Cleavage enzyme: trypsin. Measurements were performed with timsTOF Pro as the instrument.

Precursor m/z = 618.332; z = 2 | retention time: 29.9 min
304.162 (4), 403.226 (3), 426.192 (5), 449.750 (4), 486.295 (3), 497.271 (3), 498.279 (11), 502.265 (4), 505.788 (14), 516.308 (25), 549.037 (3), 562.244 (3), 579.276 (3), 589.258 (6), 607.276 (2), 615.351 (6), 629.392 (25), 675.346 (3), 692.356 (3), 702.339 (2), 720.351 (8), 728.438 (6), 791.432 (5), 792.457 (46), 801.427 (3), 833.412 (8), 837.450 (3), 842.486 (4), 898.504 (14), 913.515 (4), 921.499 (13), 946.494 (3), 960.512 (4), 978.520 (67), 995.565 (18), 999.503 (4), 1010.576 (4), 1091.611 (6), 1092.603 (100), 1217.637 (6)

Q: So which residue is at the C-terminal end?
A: Arginine, written R.

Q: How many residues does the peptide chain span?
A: Length: 11 residues.

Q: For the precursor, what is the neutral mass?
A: Applying (m/z − 1.00728) × 2 yields 1234.649 Da.

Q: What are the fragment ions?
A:
304.162 y(2)
403.226 y(3)
516.308 y(4)
629.392 y(5)
792.457 y(6)
921.499 y(7)
978.520 y(8)
1091.611 y(9)
607.276 b(6)
720.351 b(7)
960.512 y(8)-H2O
426.192 b(5)-H2O
589.258 b(6)-H2O
702.339 b(7)-H2O
579.276 a(6)
692.356 a(7)

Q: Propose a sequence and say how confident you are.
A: {"GSLGEYIIVER": 0.99}

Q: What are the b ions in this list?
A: b6 and b7.